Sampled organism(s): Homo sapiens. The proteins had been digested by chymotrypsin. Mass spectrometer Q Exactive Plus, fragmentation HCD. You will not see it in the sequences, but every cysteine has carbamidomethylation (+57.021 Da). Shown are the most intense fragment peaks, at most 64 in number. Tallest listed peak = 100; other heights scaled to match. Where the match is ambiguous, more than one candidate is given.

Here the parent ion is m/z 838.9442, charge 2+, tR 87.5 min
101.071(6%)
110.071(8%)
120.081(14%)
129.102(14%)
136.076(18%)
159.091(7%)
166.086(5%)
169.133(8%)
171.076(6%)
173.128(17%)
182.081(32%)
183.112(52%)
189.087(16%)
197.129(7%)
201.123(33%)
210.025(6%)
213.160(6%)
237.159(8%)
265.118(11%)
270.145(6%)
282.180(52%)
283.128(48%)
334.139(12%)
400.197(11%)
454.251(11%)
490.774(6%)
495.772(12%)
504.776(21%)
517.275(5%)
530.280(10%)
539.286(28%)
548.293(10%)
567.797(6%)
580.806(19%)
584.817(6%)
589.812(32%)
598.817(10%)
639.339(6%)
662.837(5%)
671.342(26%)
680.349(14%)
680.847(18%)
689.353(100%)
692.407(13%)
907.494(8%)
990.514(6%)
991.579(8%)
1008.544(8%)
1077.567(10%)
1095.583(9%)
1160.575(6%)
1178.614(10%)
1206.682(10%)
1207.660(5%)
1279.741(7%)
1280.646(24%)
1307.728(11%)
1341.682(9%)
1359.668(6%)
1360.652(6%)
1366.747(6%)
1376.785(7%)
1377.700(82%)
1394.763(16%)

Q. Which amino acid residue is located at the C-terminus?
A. Tyrosine (Y)

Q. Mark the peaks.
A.
ion	m/z
y1	182.081
y2	283.128
y11	1280.646
y12	1377.700
y12²⁺	689.353
b2	201.123
b11	1206.682
b12	1307.728
b13	1394.763
y2-H2O	265.118
y12-H2O²⁺	680.349
b2-H2O	183.112
b3-H2O	282.180
a2	173.128
a12	1279.741
VP-CO internal	169.133
TS-H2O internal	171.076
TS internal	189.087
VP internal	197.129
PPLRLD internal	692.407
imm Y	136.076
y12-H2O²⁺ isotope	680.847

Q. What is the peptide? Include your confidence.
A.
1) VTVPPLRLDTNTSTY [99%]

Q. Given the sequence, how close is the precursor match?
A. Theoretical m/z = 838.9463, thus error = -2.5 ppm.

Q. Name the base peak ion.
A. m/z 689.353 represents y12²⁺, namely the last 12 residues (PPLRLDTNTSTY), charge 2+.

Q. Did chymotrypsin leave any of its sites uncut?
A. Uncut after L6 and L8; total 2.